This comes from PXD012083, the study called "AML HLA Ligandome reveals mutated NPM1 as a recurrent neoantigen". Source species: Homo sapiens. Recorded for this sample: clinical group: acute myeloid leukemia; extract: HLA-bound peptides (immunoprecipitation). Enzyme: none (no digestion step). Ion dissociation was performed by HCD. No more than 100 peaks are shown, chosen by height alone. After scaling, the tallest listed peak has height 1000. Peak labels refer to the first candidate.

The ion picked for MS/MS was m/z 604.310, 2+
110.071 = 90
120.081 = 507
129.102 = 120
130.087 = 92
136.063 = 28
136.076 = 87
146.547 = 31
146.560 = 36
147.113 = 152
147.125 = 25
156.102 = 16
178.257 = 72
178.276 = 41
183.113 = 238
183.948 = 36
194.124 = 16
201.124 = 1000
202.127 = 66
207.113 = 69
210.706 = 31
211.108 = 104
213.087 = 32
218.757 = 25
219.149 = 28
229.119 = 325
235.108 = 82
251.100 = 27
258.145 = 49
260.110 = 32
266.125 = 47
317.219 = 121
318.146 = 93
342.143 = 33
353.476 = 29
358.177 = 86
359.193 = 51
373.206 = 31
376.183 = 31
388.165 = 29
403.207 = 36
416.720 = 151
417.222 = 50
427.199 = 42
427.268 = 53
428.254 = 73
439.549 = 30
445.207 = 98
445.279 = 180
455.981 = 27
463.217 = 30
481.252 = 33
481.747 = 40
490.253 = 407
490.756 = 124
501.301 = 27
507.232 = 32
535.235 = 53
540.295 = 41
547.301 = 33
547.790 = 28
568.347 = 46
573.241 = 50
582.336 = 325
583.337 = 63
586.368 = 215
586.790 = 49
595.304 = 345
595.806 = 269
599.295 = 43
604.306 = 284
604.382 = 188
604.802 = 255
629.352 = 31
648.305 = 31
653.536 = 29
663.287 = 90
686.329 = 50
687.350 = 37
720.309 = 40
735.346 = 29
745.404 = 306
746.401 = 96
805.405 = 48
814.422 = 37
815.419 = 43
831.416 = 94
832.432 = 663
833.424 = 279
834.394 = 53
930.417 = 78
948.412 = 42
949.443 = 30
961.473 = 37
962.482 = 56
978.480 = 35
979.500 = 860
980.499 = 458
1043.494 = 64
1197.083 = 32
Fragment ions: y1 +K = 147.113, y3 +GL = 317.219, y4 +Q = 445.279, y5 +H = 582.336, y6 +Y = 745.404, y6^2+ = 373.206, y7 +S = 832.432, y7^2+ = 416.720, y8 +F = 979.500, y8^2+ = 490.253, b2 +EV = 229.119, b3 +F = 376.183, b4 +S = 463.217, b8 = 948.412, y1-H2O = 129.102, y1-NH3 = 130.087, y4-H2O = 427.268, y4-NH3 = 428.254, y7-H2O = 814.422, y8-NH3 = 962.482, y8-H2O^2+ = 481.252, y8-NH3^2+ = 481.747, b2-H2O = 211.108, b3-H2O = 358.177, b4-H2O = 445.207, b8-H2O = 930.417, b9-H2O = 1043.494, a2 = 201.124, prec-H2O^2+ = 595.304, prec^2+ = 604.306, int FS-CO = 207.113, int FS = 235.108, int HQ = 266.125, imm(H) = 110.071, imm(F) = 120.081, imm(Y) = 136.076, a2 iso1 = 202.127, y7^2+ iso1 = 417.222, y8^2+ iso1 = 490.756, y5 iso1 = 583.337, prec-H2O^2+ iso1 = 595.806, prec^2+ iso1 = 604.802, y6 iso1 = 746.401, y8 iso1 = 980.499
Likeliest peptide: EVFSYHQGLK
ID confidence: 99%
PTMs: none
Bonds covered: 8 of 9
From protein: Phenylalanine--tRNA ligase alpha subunit (FARSA, Q9Y285)
Species: Homo sapiens
Order not shown by the fragments: E1-V2